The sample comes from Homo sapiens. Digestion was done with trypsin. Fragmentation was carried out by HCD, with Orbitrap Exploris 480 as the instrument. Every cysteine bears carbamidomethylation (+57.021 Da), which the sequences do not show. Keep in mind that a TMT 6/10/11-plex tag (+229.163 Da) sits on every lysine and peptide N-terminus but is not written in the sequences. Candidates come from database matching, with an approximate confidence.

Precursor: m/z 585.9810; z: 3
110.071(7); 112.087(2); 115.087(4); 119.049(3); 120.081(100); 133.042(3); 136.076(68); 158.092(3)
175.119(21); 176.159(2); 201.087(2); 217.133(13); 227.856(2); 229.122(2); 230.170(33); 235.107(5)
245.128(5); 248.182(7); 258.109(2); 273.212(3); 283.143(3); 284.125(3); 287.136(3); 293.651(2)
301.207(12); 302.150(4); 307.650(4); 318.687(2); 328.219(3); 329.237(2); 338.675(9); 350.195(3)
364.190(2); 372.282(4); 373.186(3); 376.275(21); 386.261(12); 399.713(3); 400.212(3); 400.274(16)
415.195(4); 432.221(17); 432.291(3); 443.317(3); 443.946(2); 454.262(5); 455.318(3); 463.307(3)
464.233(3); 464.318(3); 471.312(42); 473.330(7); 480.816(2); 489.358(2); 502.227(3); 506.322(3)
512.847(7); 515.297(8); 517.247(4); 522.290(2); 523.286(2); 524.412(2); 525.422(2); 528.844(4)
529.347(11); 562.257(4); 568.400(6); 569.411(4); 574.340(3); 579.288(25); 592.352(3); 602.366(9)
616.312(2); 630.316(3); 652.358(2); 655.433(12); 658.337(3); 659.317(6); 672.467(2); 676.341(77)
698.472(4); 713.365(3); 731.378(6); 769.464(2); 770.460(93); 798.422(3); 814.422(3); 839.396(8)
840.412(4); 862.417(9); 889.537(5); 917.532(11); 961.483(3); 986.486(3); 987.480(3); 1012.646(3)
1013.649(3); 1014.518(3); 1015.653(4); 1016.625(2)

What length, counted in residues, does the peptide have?
The peptide is 14 residues long.

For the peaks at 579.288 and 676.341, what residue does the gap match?
Measured gap 97.053 versus residue mass 97.053: a match to proline (P).

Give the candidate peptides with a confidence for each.
AVALADFYPFGAER [firm]

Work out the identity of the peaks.
112.087 -> R-NH3 immonium; 120.081 -> F immonium; 136.076 -> Y immonium; 158.092 -> y(1)-NH3; 175.119 -> y(1); 201.087 -> internal-AE; 217.133 -> internal-PF-CO; 230.170 -> cleaved tag; 245.128 -> internal-PF; 258.109 -> internal-GAE; 273.212 -> a(1); 287.136 -> y(2)-NH3; 301.207 -> b(1); 302.150 -> internal-PFG; 338.675 -> y(6)++; 372.282 -> a(2); 373.186 -> internal-PFGA; 400.274 -> b(2); 415.195 -> y(4)-NH3; 432.221 -> y(4); 443.317 -> a(3); 471.312 -> b(3); 502.227 -> internal-PFGAE; 562.257 -> y(5)-NH3; 579.288 -> y(5); 655.433 -> b(5); 658.337 -> y(6)-H2O; 659.317 -> y(6)-NH3; 676.341 -> y(6); 770.460 -> b(6); 839.396 -> y(7); 889.537 -> a(7); 917.532 -> b(7)

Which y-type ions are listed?
y1, y4, y5, y6 and y7.